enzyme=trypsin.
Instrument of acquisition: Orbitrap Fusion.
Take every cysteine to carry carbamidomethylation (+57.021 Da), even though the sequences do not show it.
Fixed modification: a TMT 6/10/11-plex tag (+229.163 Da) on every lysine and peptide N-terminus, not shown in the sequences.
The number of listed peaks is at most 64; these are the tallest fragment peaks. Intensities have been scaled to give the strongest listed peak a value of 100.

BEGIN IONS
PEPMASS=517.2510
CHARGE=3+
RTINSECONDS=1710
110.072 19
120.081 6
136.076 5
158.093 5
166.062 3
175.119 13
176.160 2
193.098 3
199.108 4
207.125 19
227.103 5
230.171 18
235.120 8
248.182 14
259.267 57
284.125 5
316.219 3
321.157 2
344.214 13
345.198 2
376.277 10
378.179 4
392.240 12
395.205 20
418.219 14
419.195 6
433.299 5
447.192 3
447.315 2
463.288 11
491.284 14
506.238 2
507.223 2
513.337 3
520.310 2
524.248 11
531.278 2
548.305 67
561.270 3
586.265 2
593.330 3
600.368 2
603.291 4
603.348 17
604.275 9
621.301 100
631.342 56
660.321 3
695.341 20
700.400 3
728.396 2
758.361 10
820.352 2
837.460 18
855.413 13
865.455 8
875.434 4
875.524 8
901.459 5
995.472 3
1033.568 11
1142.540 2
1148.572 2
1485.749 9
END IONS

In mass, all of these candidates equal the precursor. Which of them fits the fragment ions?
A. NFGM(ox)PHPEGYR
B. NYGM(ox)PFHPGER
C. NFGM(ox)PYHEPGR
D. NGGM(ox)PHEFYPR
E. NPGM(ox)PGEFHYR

A

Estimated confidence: very high, 99%
Marked peaks: 110.07 (imm(H)), 120.08 (imm(F)), 136.08 (imm(Y)), 158.09 (y1-NH3), 175.12 (y1), 199.11 (internal PE-CO), 207.13 (internal PH-CO), 227.10 (internal PE), 230.17 (cleaved tag), 235.12 (internal PH), 284.13 (internal PEG), 316.22 (a1), 321.16 (y2-NH3), 344.21 (b1), 378.18 (y3-NH3), 395.21 (y3), 447.19 (internal PEGY), 463.29 (a2), 491.28 (b2), 506.24 (y4-H2O), 507.22 (y4-NH3), 520.31 (a3), 524.25 (y4), 531.28 (b3-NH3), 548.31 (b3), 603.29 (y5-H2O), 604.28 (y5-NH3), 621.30 (y5), 631.34 (b4-CH4SO), 695.34 (b4), 728.40 (b5-CH4SO), 758.36 (y6), 855.41 (y7), 865.46 (b6-CH4SO), 995.47 (y9-CH4SO), 1142.54 (y10-CH4SO), 1148.57 (b9-CH4SO)